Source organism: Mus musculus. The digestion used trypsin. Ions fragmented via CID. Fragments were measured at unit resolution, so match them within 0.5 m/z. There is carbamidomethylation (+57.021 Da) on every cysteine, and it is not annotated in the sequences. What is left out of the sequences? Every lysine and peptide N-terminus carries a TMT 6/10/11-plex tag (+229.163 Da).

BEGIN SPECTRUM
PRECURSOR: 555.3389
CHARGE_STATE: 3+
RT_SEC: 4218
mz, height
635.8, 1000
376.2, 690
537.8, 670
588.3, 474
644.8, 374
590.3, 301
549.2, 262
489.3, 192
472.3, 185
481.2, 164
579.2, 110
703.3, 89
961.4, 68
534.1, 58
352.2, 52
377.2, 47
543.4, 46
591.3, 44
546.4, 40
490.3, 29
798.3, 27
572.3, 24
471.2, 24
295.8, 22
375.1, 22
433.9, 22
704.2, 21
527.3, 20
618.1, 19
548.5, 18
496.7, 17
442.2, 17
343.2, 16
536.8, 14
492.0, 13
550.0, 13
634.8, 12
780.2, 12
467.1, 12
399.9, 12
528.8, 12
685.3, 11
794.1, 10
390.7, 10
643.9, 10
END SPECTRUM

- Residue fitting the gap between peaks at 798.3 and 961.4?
  The separation is 163.1, consistent with tyrosine (Y) at residue mass 163.1.

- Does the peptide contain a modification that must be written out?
  Negative.

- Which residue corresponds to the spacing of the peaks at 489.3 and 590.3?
  A difference of 101.0 is observed; it matches threonine (T), residue mass 101.0.

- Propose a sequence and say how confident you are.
  IPEQTYITLK, probability 99%

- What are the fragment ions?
  295.8 → y3++
352.2 → y4++
376.2 → y1+
377.2 → y1+ M+1
433.9 → y5++
471.2 → y2-H2O+
472.3 → y2-NH3+ or b6-H2O++
481.2 → b6++
489.3 → y2+
490.3 → y2+ M+1
537.8 → b7++
549.2 → prec-H2O+++
572.3 → y3-H2O+
579.2 → b8-H2O++
588.3 → b8++
590.3 → y3+
591.3 → y3+ M+1
635.8 → b9-H2O++
644.8 → b9++
703.3 → y4+
704.2 → y4+ M+1
798.3 → b5+
961.4 → b6+

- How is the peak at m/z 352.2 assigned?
  What appears at m/z 352.2 is y4++, namely the last 4 residues (ITLK), charge 2+.

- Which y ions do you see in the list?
  y1, y2, y3, y4 and y5.

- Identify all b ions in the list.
  b5, b6, b7, b8 and b9.